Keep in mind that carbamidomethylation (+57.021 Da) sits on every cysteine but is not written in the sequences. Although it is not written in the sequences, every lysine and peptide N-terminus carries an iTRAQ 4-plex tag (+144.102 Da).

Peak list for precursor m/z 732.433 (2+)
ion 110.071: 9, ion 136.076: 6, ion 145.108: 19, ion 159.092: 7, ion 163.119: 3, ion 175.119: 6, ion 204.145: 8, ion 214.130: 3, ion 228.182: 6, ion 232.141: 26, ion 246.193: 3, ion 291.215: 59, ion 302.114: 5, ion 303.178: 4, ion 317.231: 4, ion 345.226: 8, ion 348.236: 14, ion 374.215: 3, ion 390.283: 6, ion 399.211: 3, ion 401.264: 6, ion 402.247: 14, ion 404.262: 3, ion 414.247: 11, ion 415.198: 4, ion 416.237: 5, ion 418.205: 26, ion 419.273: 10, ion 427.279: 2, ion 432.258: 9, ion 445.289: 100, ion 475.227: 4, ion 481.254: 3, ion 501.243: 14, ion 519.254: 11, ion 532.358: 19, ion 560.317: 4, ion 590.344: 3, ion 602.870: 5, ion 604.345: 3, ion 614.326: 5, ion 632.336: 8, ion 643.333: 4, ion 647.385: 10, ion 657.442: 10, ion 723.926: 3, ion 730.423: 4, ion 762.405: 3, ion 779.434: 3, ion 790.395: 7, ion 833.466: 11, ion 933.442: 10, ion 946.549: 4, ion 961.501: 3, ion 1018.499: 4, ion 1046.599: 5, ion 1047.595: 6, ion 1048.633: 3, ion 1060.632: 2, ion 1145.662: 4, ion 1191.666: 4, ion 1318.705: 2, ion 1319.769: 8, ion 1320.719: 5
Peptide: DRPFFPGLVK
How sure: 0.99
Other candidates: -
Modified residues: only the fixed ones
Monoisotopic mass: 1462.8540 Da
Bonds covered: 6 of 9
Residues the ladder does not order: P3-F5, P6-G7
Annotated peaks:
ion 110.071: 9 unassigned, ion 136.076: 6 unassigned, ion 145.108: 19 intact tag, ion 159.092: 7 unassigned, ion 163.119: 3 unassigned, ion 175.119: 6 unassigned, ion 204.145: 8 unassigned, ion 214.130: 3 unassigned, ion 228.182: 6 unassigned, ion 232.141: 26 a1, ion 246.193: 3 unassigned, ion 291.215: 59 y1, ion 302.114: 5 unassigned, ion 303.178: 4 unassigned, ion 317.231: 4 unassigned, ion 345.226: 8 unassigned, ion 348.236: 14 unassigned, ion 374.215: 3 unassigned, ion 390.283: 6 y2, ion 399.211: 3 b2-17, ion 401.264: 6 unassigned, ion 402.247: 14 unassigned, ion 404.262: 3 unassigned, ion 414.247: 11 unassigned, ion 415.198: 4 unassigned, ion 416.237: 5 b2, ion 418.205: 26 unassigned, ion 419.273: 10 unassigned, ion 427.279: 2 unassigned, ion 432.258: 9 unassigned, ion 445.289: 100 unassigned, ion 475.227: 4 unassigned, ion 481.254: 3 b7(2+), ion 501.243: 14 unassigned, ion 519.254: 11 unassigned, ion 532.358: 19 unassigned, ion 560.317: 4 unassigned, ion 590.344: 3 unassigned, ion 602.870: 5 y9(2+), ion 604.345: 3 unassigned, ion 614.326: 5 unassigned, ion 632.336: 8 unassigned, ion 643.333: 4 b4-17, ion 647.385: 10 unassigned, ion 657.442: 10 y5, ion 723.926: 3 precursor-17(2+), ion 730.423: 4 unassigned, ion 762.405: 3 unassigned, ion 779.434: 3 unassigned, ion 790.395: 7 b5-17, ion 833.466: 11 unassigned, ion 933.442: 10 unassigned, ion 946.549: 4 unassigned, ion 961.501: 3 b7, ion 1018.499: 4 unassigned, ion 1046.599: 5 unassigned, ion 1047.595: 6 unassigned, ion 1048.633: 3 y8, ion 1060.632: 2 unassigned, ion 1145.662: 4 unassigned, ion 1191.666: 4 unassigned, ion 1318.705: 2 unassigned, ion 1319.769: 8 unassigned, ion 1320.719: 5 unassigned

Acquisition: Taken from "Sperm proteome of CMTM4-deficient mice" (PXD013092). Biological source: Mus musculus. Recorded for this sample: material: sperm; itraq mix: Cmtm4 knockout and wild type. Peptides were generated by digestion with trypsin. The measurements were made on Q Exactive.